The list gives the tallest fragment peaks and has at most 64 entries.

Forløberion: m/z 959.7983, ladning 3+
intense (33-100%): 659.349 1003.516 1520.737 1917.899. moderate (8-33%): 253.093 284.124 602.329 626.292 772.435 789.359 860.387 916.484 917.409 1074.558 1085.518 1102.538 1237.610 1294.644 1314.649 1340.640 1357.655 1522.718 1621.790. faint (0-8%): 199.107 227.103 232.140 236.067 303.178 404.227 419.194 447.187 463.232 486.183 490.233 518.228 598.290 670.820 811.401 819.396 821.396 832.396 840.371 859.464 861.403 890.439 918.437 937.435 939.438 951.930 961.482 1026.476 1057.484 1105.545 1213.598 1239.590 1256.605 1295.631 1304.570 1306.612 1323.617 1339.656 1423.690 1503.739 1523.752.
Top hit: not identified

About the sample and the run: Organism of origin: Enterobacter cloacae. Experimental condition: strain: ATCC 23355; material: cell lysate; extract: streptavidin enrichment of click-labelled proteins. The digest was prepared with trypsin. Note that the instrument was Q Exactive Plus. These are deconvoluted peaks, so an ion of higher charge, the precursor included, can appear at its 1+ m/z.